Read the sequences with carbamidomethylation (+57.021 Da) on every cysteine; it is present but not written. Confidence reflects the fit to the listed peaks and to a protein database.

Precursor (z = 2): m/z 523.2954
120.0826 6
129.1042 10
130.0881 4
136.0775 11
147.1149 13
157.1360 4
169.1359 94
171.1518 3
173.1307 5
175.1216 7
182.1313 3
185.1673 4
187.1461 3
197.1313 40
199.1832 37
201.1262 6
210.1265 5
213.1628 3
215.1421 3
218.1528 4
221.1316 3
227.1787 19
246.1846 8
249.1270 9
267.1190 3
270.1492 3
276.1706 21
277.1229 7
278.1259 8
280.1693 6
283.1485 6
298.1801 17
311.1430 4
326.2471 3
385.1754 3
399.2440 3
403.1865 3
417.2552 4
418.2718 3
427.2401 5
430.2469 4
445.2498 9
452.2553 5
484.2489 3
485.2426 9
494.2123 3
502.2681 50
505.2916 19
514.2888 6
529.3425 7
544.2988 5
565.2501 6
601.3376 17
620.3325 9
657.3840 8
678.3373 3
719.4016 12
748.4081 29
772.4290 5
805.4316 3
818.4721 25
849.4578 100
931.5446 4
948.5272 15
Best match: PVTFVPETR - 0.99
Elemental formula: C48H76N12O14; Calculated monoisotopic mass: 1044.5604 Da; Mass error: +15.1 ppm; Explained intensity: 60%; Cleavages seen: 7 of 8; Observed mass: 1044.576 Da
Annotation: 120.08 [immonium F] | 169.14 [a2] | 173.13 [internal VT-CO] | 175.12 [y1] | 197.13 [b2] | 201.13 [internal VT] | 221.13 [internal TF-CO] | 249.13 [internal TF] | 276.17 [y2] | 280.17 [b3-H2O] | 298.18 [b3] | 417.26 [a4] | 427.24 [b4-H2O] | 445.25 [b4] | 485.24 [y4-NH3] | 502.27 [y4] | 514.29 [precursor-H2O(2+)] | 601.34 [y5] | 748.41 [y6] | 849.46 [y7] | 948.53 [y8]

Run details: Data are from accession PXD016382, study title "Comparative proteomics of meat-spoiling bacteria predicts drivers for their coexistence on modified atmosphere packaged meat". Proteolysis was carried out with trypsin. Mass spectrometer Q Exactive HF-X, fragmentation HCD.